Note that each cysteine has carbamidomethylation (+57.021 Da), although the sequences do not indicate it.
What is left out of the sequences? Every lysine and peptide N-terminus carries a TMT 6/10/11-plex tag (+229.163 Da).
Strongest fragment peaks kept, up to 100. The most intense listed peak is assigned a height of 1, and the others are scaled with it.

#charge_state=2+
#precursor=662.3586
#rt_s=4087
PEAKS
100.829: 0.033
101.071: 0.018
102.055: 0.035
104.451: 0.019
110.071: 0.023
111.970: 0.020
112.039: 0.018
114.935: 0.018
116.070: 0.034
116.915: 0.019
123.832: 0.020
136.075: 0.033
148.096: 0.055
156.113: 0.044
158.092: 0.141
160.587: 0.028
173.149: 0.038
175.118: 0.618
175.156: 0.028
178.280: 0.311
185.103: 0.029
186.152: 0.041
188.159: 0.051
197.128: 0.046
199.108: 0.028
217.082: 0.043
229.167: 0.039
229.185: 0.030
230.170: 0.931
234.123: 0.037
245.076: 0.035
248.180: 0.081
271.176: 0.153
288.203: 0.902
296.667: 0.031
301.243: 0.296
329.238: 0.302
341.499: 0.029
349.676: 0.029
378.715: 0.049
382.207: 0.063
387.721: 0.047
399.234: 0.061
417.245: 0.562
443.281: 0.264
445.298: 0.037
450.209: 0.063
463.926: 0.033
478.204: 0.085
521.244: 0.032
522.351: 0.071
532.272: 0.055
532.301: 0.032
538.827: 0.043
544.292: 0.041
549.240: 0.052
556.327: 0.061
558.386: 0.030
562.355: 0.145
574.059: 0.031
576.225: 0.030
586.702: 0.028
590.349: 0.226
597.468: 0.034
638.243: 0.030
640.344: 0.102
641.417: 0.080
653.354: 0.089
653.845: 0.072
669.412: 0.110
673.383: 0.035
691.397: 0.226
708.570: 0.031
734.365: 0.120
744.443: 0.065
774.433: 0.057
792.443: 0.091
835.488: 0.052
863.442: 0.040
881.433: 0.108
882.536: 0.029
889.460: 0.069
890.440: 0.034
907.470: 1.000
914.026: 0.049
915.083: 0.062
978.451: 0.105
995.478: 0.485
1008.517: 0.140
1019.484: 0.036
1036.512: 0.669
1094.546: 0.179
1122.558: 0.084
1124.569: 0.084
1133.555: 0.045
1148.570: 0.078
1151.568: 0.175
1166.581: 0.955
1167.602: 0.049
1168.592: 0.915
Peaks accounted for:
m/z 102.055: imm. E
m/z 158.092: y1-NH3
m/z 175.118: y1
m/z 217.082: internal TD
m/z 230.170: whole tag
m/z 245.076: internal DE
m/z 271.176: y2-NH3
m/z 288.203: y2
m/z 301.243: a1
m/z 329.238: b1
m/z 399.234: y3-H2O
m/z 417.245: y3
m/z 443.281: b2
m/z 532.272: y4
m/z 562.355: a3
m/z 590.349: b3
m/z 653.354: precursor-H2O++
m/z 653.845: precursor-NH3++
m/z 673.383: b4-H2O
m/z 691.397: b4
m/z 734.365: y6
m/z 774.433: b5-H2O
m/z 792.443: b5
m/z 881.433: y7
m/z 889.460: b6-H2O
m/z 890.440: b6-NH3
m/z 907.470: b6
m/z 978.451: y8-NH3
m/z 995.478: y8
m/z 1008.517: a7
m/z 1019.484: b7-NH3
m/z 1036.512: b7
Plausible peptides:
- VNFTTDEIR | secure, 99%
Mass error: -0.5 ppm
Backbone bonds with an ion: 8 of 8
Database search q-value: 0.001
Measured neutral mass: 1322.703 Da

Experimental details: Organisms in this study: Canis lupus familiaris and Angiostrongylus vasorum. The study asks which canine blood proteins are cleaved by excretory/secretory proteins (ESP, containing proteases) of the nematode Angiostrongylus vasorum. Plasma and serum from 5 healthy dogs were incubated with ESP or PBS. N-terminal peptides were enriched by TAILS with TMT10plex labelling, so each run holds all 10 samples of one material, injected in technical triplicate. Recorded for this sample: material: plasma (citrate); health: healthy; tmt channels: Angiostrongylus vasorum ESP-treated and PBS control, 5 dogs each; extract: post-polymer N-terminal peptides (TAILS). The sample was digested using trypsin. Acquisition: HCD on Orbitrap Fusion Lumos.